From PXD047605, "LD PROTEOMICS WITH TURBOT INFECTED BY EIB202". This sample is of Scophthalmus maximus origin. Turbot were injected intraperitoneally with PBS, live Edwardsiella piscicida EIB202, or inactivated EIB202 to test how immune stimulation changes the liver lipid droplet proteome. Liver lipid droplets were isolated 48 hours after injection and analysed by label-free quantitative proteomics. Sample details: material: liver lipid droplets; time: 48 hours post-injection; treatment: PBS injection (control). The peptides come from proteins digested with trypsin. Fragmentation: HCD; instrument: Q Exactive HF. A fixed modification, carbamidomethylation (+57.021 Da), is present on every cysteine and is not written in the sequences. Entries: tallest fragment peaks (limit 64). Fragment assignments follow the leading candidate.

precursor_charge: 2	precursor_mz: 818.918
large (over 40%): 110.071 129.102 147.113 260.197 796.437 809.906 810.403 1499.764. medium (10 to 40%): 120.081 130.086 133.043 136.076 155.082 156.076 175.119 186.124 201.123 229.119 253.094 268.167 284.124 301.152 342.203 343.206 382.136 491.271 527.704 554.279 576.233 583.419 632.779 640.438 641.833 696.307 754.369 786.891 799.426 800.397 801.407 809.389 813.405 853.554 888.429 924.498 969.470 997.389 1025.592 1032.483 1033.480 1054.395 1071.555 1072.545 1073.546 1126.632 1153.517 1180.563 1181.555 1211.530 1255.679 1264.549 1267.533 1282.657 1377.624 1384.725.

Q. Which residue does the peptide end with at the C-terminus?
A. Lysine (K).

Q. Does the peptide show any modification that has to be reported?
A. Modified: yes (deamidation on N2).

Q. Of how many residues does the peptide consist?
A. Peptide length = 15 residues.

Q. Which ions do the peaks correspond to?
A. y1 (147.113) | y2 (260.197) | y5 (583.419) | y6 (640.438) | y8 (853.554) | y10 (1025.592) | y11 (1126.632) | y12 (1255.679) | y13 (1384.725) | y14 (1499.764) | b2 (253.094) | b3 (382.136) | b9 (997.389) | b10 (1054.395) | b10^2+ (527.704) | b11^2+ (576.233) | b12 (1264.549) | b12^2+ (632.779) | b13 (1377.624) | y1-18 (129.102) | y1-17 (130.086) | prec-18^2+ (809.906) | prec-17^2+ (810.403) | int(GP) (155.082) | int(GPL) (268.167) | immonium H (110.071)

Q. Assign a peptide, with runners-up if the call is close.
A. HN[Deamidated]EETGDNVGPLIIK
Estimated confidence: 0.90